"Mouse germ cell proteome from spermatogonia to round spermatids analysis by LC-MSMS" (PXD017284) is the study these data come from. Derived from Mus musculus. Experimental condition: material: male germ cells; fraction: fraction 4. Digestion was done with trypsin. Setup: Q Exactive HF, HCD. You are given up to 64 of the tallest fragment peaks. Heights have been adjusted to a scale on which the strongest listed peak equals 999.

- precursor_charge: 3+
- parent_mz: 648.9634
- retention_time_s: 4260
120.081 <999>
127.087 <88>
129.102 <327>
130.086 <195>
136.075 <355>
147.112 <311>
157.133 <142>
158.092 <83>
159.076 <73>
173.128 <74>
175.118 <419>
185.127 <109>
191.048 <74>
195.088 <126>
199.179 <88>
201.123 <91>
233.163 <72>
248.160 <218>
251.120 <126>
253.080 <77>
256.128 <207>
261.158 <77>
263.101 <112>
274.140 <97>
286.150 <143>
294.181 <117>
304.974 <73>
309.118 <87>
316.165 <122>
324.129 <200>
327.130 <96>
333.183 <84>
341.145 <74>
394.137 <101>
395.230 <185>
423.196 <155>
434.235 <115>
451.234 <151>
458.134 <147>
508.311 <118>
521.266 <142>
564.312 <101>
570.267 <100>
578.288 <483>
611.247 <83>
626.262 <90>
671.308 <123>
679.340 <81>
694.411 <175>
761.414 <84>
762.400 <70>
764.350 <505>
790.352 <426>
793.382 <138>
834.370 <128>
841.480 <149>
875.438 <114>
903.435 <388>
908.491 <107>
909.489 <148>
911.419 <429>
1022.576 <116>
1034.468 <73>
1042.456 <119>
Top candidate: GHEVFYGIMFDAGSTGTR (prob. 99%)
Modified residues: none
Chemical formula: C86H125N23O27S
Error: -7.8 ppm
Share of listed intensity explained: 51%
Bonds covered: 13 of 17
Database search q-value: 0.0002
From protein: Ectonucleoside triphosphate diphosphohydrolase 6 (Entpd6, Q3U0P5)
Residues: 69-86
Organism: Mus musculus
Measured neutral mass: 1943.868 Da
Peaks accounted for: immonium F 120.081; y(8) 764.350; y(6) 578.288; y(9) 911.419; b(7) 790.352; y(1) 175.118; b(8) 903.435; immonium Y 136.075; b(3) 324.129; b(4) 423.196; y(5) 521.266; b(2) 195.088; y(10) 1042.456; y(4) 434.235; a(8) 875.438; int FD 263.101; b(5) 570.267; y(3) 333.183; y(1)-NH3 158.092; int TG 159.076; b(9) 1034.468